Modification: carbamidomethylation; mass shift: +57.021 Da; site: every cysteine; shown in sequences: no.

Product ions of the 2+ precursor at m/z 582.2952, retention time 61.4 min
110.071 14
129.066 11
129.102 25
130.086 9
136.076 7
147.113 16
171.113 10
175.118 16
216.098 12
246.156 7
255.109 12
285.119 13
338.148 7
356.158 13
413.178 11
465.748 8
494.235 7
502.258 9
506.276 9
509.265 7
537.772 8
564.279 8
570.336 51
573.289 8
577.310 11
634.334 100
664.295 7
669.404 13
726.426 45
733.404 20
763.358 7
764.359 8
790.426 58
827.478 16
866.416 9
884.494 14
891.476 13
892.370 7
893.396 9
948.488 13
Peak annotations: [(175.118, "y1 +R"), (246.156, "y2 +A"), (506.276, "y4 +M[Oxidation]L"), (577.310, "y5 +A"), (634.334, "y6 +G"), (733.404, "y7 +V"), (790.426, "y8 +G"), (891.476, "y9 +T"), (948.488, "y10 +G"), (129.066, "b2 +AG"), (216.098, "b3 +S"), (570.336, "y6-64"), (669.404, "y7-64"), (726.426, "y8-64"), (884.494, "y10-64"), (465.748, "y10-18(2+)"), (509.265, "y11-18(2+)"), (537.772, "y12-18(2+)"), (255.109, "b4-18"), (356.158, "b5-18"), (413.178, "b6-18"), (573.289, "prec-18(2+)")]
Assignment: AGSGTGVGAM[Oxidation]LAR
Estimated probability: 99%
Modified residues: oxidation on M10
Chemical formula: C46H82N16O17S
Monoisotopic mass: 1162.5765 Da
Error: -0.5 ppm
Matched intensity: 71%
Source protein: CXXC-type zinc finger protein 1 (CXXC1, Q9P0U4)
Protein positions: 122-134
Taxon: Homo sapiens
Measured neutral mass: 1162.576 Da
Order not shown by the fragments: A1-G2, M10-L11

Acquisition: The biological source of the sample is Homo sapiens. The protease used was trypsin. The fragments were produced by HCD.